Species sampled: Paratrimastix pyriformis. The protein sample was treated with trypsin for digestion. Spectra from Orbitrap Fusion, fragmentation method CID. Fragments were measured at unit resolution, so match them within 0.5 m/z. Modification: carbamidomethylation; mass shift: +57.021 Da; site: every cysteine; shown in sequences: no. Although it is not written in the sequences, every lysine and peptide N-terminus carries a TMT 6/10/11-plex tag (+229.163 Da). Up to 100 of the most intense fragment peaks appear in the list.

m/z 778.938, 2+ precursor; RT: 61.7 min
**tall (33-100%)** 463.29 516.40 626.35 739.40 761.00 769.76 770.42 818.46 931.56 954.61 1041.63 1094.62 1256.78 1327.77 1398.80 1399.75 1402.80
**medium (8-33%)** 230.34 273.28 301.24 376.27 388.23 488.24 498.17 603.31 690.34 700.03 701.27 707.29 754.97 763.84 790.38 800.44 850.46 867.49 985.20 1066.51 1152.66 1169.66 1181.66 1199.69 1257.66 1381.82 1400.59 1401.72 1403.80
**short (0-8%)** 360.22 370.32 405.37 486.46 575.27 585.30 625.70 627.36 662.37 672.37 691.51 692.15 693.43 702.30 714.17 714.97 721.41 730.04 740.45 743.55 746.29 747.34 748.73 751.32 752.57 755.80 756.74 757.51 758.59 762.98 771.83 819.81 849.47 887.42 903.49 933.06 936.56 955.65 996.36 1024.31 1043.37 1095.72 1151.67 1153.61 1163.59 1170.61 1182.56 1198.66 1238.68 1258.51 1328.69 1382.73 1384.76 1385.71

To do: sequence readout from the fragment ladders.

The precursor ion (m/z 778.938, charge 2+) has a neutral mass of 1555.861 Da.

Starting from water plus a proton (19.018), the y series reads from the C-terminus:
y1 376.27: +357.25 = K(+229.16)
y2 463.29: +87.02 = S
y3 626.35: +163.06 = Y
y4 739.40: +113.05 = L/I
y5 867.49: +128.09 = Q
y6 954.61: +87.12 = S
y7 1041.63: +87.02 = S
y8 1169.66: +128.03 = Q
y9 1256.78: +87.12 = S
What is left from the last y ion to MH+: 300.09 = A with the terminal +229.16

Reading the b ions from the N-terminus, with a proton (1.007) as the start:
b1 301.24: +300.23 = A with the terminal +229.16
b2 388.23: +86.99 = S
b3 516.40: +128.17 = Q
b4 603.31: +86.91 = S
b5 690.34: +87.03 = S
b6 818.46: +128.12 = Q
b7 931.56: +113.10 = L/I
b8 1094.62: +163.06 = Y
b9 1181.66: +87.04 = S
The last b ion falls 357.20 short of MH+ minus water, which corresponds to K(+229.16)

Result: ASQSSQLYSK, 1555.861 Da (calculated). The mass differences alone cannot distinguish L from I.

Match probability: 99%
Matched peaks:
273.28  a1
301.24  b1
360.22  a2
370.32  b2-H2O
376.27  y1
388.23  b2
463.29  y2
488.24  a3
516.40  b3
603.31  b4
626.35  y3
627.36  y3 M+1
662.37  a5
672.37  b5-H2O
690.34  b5
691.51  b5 M+1
721.41  y4-H2O
739.40  y4
740.45  y4 M+1
769.76  parent-H2O++
800.44  b6-H2O
818.46  b6
849.47  y5-H2O
850.46  y5-NH3
867.49  y5
931.56  b7
936.56  y6-H2O
954.61  y6
955.65  y6 M+1
1041.63  y7
1094.62  b8
1095.72  b8 M+1
1151.67  y8-H2O
1152.66  y8-NH3
1163.59  b9-H2O
1169.66  y8
1170.61  y8 M+1
1181.66  b9
1182.56  b9 M+1
1238.68  y9-H2O
1256.78  y9
1257.66  y9 M+1